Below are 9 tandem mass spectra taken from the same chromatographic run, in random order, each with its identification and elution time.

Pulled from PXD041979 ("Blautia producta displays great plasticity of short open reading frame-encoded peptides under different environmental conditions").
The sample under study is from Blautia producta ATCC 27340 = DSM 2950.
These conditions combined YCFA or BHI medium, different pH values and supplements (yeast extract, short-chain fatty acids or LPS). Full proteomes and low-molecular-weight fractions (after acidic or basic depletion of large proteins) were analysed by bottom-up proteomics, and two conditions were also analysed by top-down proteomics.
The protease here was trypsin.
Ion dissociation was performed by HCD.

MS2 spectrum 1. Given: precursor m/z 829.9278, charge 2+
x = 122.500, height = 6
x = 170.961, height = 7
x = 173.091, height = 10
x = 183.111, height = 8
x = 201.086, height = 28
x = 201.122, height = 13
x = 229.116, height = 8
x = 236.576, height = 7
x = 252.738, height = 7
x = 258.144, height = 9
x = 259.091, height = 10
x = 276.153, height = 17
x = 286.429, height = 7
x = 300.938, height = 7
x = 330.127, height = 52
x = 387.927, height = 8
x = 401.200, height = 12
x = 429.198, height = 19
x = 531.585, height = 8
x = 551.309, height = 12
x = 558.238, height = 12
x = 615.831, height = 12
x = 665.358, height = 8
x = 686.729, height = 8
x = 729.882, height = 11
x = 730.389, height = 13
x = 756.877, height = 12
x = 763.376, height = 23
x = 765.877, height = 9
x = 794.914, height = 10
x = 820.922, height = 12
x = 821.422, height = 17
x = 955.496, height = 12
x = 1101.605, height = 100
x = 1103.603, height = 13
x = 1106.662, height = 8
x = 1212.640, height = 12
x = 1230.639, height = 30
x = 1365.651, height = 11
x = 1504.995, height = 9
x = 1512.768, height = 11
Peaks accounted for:
* 1101.61 = y9+
* 330.13 = b3+
* 1230.64 = y10+
* 201.09 = b2+
* 763.38 = y6+
* 429.20 = b4+
* 821.42 = prec-NH3++
* 276.15 = y2+
* 730.39 = y12++ iso1
* 201.12 = internal EV-CO
* 551.31 = y9++
* 558.24 = b5+
* 820.92 = prec-H2O++
* 1212.64 = y10-H2O+
* 615.83 = y10++
* 756.88 = b13++
* 401.20 = a4+
* 729.88 = y12++
* 1512.77 = b13+
* 173.09 = a2+
* 259.09 = internal EE
* 258.14 = y2-H2O+
* 665.36 = y11++
* 229.12 = internal EV
Top candidate: AEEVEPLKTEKEEK, probability 0.99
Eluted at 25.2 min

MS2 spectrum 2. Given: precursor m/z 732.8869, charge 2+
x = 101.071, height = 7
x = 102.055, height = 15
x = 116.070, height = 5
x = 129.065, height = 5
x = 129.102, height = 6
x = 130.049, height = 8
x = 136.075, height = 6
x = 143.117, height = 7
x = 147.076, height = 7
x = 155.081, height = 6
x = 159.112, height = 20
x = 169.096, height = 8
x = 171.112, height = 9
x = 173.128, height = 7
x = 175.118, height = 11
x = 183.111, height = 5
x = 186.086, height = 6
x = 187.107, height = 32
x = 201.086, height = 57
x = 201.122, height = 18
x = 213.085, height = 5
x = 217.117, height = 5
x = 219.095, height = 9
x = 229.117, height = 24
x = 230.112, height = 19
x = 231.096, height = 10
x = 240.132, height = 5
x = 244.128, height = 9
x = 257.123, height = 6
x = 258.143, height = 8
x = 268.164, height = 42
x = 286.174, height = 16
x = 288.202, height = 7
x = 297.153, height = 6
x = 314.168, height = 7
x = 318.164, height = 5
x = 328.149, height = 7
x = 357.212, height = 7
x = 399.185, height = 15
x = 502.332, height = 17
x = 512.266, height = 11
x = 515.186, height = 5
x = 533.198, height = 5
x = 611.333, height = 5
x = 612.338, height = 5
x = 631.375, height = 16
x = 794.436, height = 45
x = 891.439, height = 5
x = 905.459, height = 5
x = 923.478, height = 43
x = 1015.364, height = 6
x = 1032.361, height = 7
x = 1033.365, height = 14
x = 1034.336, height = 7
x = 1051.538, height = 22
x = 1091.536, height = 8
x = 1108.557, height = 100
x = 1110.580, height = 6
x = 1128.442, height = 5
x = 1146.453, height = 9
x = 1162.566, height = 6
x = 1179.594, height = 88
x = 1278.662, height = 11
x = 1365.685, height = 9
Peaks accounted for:
* 1108.56 = y9+
* 1179.59 = y10+
* 794.44 = y6+
* 923.48 = y7+
* 268.16 = b3-H2O+
* 187.11 = b2+
* 1051.54 = y8+
* 159.11 = a2+
* 502.33 = y4+
* 286.17 = b3+
* 631.38 = y5+
* 102.06 = imm(E)
* 175.12 = y1+
* 1278.66 = y11+
* 231.10 = internal ET
* 1365.69 = y12+
* 171.11 = internal VA
* 258.14 = internal SVA
* 1091.54 = y9-NH3+
* 169.10 = b2-H2O+
* 288.20 = y2+
* 143.12 = internal VA-CO
* 357.21 = b4+
* 101.07 = imm(Q)
* 186.09 = internal GQ
* 257.12 = internal AGQ
* 136.08 = imm(Y)
* 1162.57 = y10-NH3+
* 240.13 = internal SVA-H2O
* 213.09 = internal ET-H2O
* 905.46 = y7-H2O+
* 129.07 = internal AG
Top candidate: VSVAGQEYETLLR, probability 0.99
Eluted at 77.4 min

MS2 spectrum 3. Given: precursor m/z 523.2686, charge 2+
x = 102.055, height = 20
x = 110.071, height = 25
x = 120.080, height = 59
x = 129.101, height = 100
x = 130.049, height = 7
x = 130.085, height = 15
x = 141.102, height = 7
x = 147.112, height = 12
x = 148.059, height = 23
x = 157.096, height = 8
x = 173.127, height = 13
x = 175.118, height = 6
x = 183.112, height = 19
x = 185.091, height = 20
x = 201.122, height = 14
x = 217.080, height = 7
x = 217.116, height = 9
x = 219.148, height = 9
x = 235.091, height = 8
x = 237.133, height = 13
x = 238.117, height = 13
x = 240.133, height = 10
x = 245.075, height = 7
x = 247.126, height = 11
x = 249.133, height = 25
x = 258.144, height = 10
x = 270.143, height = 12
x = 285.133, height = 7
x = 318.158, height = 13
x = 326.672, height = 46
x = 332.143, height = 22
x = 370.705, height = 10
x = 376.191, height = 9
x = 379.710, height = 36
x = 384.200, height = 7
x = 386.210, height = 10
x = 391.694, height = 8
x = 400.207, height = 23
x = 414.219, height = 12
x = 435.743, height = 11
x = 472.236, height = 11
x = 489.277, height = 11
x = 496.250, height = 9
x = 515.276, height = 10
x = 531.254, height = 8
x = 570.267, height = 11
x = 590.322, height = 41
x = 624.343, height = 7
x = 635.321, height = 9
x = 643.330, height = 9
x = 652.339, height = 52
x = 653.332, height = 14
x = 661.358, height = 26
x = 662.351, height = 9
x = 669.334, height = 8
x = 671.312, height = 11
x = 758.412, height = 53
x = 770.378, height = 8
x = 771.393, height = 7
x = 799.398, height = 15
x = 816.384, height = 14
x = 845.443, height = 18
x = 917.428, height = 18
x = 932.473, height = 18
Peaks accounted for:
* 120.08 = imm(F)
* 652.34 = b6+
* 326.67 = b6++
* 110.07 = imm(H)
* 400.21 = b7++
* 148.06 = y1+
* 102.06 = imm(E)
* 917.43 = y8+
* 799.40 = b7+
* 816.38 = y7+
* 318.16 = b6-NH3++
* 270.14 = b3-NH3+
* 247.13 = y2+
* 515.28 = b5+
* 258.14 = b5++
* 531.25 = y4+
* 391.69 = b7-NH3++
* 384.20 = internal VHF
* 624.34 = a6+
* 130.05 = y1-H2O+
Top candidate: KTGEVHFVE, probability 0.99
Another precursor seems to contribute: LSSPATLNSR/2 at m/z 523.28, with y1+ 175.12, b2+ 201.12, y3+ 376.19, y4+ 489.28, y5+ 590.32, y6+ 661.36, y7+ 758.41, y8+ 845.44, y9+ 932.47
Eluted at 32.1 min

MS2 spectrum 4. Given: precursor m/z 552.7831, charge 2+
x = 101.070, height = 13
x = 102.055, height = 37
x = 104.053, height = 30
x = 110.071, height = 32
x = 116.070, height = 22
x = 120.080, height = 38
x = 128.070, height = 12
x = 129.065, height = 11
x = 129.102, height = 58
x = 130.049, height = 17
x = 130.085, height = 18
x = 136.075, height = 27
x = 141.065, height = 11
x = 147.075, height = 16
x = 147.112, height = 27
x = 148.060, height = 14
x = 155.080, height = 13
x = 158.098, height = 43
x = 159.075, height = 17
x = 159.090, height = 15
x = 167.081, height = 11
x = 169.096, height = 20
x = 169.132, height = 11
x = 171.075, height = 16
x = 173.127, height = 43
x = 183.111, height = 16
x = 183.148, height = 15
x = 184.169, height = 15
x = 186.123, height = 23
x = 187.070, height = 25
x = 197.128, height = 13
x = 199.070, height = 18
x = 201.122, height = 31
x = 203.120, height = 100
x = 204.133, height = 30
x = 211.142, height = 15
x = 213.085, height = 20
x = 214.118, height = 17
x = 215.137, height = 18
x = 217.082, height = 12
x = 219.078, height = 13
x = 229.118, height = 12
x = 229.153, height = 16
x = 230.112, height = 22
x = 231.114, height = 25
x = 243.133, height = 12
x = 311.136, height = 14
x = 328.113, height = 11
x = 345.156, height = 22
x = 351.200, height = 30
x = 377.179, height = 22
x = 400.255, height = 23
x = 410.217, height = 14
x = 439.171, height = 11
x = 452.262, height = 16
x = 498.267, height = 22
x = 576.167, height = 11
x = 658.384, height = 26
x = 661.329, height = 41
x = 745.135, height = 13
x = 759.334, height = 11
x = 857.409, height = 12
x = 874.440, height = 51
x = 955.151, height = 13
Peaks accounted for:
* 203.12 = a2+
* 129.10 = y1-H2O+
* 874.44 = y7+
* 661.33 = y5+
* 120.08 = imm(F)
* 204.13 = y2+
* 104.05 = imm(M)
* 351.20 = y3+
* 136.08 = imm(Y)
* 147.11 = y1+
* 231.11 = b2+
* 186.12 = y2-H2O+
* 345.16 = b3+
* 498.27 = y4+
* 377.18 = internal NVY
* 130.09 = y1-NH3+
* 857.41 = y7-NH3+
Top candidate: MVNVYFFGK, probability 0.99
Eluted at 85.5 min

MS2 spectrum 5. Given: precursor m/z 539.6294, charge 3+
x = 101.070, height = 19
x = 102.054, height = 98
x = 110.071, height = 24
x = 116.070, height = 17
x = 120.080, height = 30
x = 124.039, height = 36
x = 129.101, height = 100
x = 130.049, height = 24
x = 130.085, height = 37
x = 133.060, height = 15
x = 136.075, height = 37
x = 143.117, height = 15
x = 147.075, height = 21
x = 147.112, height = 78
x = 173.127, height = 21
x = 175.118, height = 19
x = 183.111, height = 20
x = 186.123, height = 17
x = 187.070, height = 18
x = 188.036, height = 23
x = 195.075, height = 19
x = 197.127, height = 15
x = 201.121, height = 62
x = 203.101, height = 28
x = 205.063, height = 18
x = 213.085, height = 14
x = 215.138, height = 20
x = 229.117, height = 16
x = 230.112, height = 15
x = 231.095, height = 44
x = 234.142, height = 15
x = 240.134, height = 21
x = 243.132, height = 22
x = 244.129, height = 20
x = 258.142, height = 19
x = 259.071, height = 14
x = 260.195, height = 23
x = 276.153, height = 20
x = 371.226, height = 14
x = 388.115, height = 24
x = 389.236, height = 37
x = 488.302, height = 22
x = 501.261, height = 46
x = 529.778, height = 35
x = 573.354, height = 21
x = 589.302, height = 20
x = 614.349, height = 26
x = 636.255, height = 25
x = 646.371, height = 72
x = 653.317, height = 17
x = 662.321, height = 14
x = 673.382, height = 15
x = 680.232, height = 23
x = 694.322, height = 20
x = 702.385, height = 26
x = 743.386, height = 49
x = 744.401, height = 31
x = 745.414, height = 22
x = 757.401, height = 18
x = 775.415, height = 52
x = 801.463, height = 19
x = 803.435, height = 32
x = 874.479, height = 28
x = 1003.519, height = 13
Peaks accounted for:
* 129.10 = y1-H2O+
* 102.05 = imm(E)
* 147.11 = y1+
* 646.37 = y6+
* 775.42 = y7+
* 743.39 = b7+
* 501.26 = b5+
* 130.09 = y1-NH3+
* 389.24 = y3+
* 874.48 = y8+
* 614.35 = b6+
* 488.30 = y4+
* 276.15 = y2+
* 258.14 = y2-H2O+
* 757.40 = y7-H2O+
* 371.23 = y3-H2O+
* 1003.52 = y9+
Top candidate: SKADVIEVEGTVLEK, probability 0.99
Eluted at 66.7 min

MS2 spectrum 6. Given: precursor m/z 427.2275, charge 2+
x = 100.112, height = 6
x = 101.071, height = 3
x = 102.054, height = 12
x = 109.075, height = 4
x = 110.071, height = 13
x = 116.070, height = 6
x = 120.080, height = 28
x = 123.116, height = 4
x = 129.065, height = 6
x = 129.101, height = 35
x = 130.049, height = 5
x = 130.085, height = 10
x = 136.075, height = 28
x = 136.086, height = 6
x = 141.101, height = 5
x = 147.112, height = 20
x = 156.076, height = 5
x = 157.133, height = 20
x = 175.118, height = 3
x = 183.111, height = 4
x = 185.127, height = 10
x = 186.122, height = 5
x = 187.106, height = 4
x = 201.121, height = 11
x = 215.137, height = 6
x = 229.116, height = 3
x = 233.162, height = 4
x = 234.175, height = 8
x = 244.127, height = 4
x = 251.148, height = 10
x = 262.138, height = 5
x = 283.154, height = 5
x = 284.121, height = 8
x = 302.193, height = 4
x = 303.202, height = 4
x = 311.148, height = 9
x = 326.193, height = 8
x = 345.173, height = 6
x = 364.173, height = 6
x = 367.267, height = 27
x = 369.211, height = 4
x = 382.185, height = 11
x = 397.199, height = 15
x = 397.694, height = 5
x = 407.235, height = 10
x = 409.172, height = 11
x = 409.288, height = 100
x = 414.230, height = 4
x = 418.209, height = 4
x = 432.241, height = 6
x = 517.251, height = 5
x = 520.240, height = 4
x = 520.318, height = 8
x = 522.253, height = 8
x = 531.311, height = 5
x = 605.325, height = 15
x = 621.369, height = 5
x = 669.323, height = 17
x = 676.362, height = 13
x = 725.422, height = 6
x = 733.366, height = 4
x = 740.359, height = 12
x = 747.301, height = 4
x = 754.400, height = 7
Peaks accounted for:
* 129.10 = y1-H2O+
* 120.08 = imm(F)
* 157.13 = a2+
* 147.11 = y1+
* 669.32 = y5+
* 605.33 = y5-CH4SO+
* 676.36 = y6-CH4SO+
* 740.36 = y6+
* 409.17 = y3+
* 185.13 = b2+
* 130.09 = y1-NH3+
* 522.25 = y4+
* 345.17 = y3-CH4SO+
* 262.14 = y2+
* 244.13 = y2-H2O+
Top candidate: LAFIM(+15.99)DK, probability 0.99
Eluted at 55.4 min

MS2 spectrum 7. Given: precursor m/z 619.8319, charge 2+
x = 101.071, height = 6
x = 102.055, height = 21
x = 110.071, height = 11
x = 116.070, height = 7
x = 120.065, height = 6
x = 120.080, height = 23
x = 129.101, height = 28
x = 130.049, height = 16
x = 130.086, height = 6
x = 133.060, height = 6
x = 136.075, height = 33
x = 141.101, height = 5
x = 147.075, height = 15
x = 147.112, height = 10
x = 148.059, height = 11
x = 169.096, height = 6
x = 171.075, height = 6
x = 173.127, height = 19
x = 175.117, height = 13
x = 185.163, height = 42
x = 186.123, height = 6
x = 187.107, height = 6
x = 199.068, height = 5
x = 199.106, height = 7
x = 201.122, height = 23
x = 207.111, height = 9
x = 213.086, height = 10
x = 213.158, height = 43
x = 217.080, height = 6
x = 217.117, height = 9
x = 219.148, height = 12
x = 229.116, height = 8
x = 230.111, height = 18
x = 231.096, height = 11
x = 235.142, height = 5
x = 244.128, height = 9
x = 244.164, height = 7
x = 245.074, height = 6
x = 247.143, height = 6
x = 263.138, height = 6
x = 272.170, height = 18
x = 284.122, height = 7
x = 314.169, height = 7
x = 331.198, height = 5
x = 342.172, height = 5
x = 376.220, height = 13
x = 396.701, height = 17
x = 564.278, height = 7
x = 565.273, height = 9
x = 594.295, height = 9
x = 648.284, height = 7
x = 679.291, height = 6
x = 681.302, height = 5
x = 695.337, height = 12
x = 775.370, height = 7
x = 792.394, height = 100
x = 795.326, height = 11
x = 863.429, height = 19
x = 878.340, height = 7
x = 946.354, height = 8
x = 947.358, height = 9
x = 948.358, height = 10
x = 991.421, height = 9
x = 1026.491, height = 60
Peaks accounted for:
* 792.39 = y7+
* 1026.49 = y9+
* 213.16 = b2+
* 185.16 = a2+
* 136.08 = imm(Y)
* 120.08 = imm(F)
* 863.43 = y8+
* 396.70 = y7++
* 376.22 = b3+
* 175.12 = y1+
* 695.34 = y6+
* 594.30 = y5+
* 775.37 = y7-NH3+
* 199.11 = internal PT
* 169.10 = internal AP
* 263.14 = internal VY
* 141.10 = internal AP-CO
* 235.14 = internal VY-CO
Top candidate: IVYAPTFSANR, probability 0.99
Eluted at 62.6 min

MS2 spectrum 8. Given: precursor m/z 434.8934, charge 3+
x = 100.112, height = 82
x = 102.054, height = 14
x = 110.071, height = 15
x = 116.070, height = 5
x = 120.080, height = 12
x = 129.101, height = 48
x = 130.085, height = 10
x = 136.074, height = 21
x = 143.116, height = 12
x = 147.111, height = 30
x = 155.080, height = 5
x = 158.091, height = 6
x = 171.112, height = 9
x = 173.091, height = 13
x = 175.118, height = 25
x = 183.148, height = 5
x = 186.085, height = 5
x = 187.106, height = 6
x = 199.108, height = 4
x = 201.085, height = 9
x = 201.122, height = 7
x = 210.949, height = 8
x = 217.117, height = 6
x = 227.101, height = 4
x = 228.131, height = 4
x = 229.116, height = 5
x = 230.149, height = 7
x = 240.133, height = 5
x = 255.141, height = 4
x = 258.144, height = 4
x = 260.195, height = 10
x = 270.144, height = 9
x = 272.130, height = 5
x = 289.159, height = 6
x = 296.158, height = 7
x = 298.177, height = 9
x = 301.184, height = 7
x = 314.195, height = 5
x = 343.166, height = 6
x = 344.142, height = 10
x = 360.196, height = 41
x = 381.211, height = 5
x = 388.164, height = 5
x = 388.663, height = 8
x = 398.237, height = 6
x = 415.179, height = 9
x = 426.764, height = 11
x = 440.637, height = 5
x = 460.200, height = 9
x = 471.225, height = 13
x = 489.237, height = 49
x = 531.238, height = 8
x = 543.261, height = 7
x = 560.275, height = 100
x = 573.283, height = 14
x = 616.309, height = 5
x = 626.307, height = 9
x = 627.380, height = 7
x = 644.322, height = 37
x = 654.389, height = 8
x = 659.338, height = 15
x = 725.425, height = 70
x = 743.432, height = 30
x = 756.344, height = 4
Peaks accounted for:
* 560.28 = y5+
* 489.24 = y4+
* 360.20 = y3+
* 644.32 = b6+
* 175.12 = y1+
* 659.34 = y6+
* 102.05 = imm(E)
* 573.28 = b5+
* 173.09 = b3++
* 471.23 = y4-H2O+
* 344.14 = internal DDL
* 415.18 = internal DDLA
* 460.20 = b4+
* 626.31 = b6-H2O+
* 230.15 = b2+
* 158.09 = y1-NH3+
* 343.17 = y3-NH3+
* 289.16 = y2+
* 272.13 = y2-NH3+
Top candidate: TKDDLAVAEANR, probability 0.99
Eluted at 30.8 min

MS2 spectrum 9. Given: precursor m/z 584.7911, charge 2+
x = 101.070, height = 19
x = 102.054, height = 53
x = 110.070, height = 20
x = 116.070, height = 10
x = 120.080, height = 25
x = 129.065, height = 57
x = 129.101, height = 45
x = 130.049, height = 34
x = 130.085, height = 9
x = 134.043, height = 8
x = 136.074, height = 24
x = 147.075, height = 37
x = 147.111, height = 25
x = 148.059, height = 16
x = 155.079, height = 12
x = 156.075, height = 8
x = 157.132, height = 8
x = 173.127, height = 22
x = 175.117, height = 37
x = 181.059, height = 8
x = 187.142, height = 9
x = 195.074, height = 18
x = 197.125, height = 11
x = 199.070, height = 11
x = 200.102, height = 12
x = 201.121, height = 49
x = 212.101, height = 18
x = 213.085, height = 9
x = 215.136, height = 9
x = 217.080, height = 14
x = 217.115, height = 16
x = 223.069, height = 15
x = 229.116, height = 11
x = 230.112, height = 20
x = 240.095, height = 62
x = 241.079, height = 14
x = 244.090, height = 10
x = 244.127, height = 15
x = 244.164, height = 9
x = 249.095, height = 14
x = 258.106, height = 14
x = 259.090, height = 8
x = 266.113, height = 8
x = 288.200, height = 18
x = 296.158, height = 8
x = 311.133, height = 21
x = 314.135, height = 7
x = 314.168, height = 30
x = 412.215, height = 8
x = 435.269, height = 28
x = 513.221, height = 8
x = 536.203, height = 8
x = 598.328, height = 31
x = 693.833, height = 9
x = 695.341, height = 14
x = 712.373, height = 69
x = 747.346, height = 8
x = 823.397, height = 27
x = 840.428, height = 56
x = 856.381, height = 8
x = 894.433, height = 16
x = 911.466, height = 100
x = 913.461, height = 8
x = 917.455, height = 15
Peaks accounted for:
* 911.47 = y7+
* 712.37 = y5+
* 240.10 = b2-H2O+
* 840.43 = y6+
* 102.05 = a1+
* 175.12 = y1+
* 598.33 = y4+
* 435.27 = y3+
* 823.40 = y6-NH3+
* 120.08 = imm(F)
* 136.07 = imm(Y)
* 311.13 = b3-H2O+
* 230.11 = a2+
* 101.07 = imm(Q)
* 288.20 = y2+
* 894.43 = y7-NH3+
* 258.11 = b2+
* 241.08 = b2-NH3+
* 695.34 = y5-NH3+
* 200.10 = internal QA
Top candidate: EQAQNYFLR, probability 0.99
Eluted at 58.6 min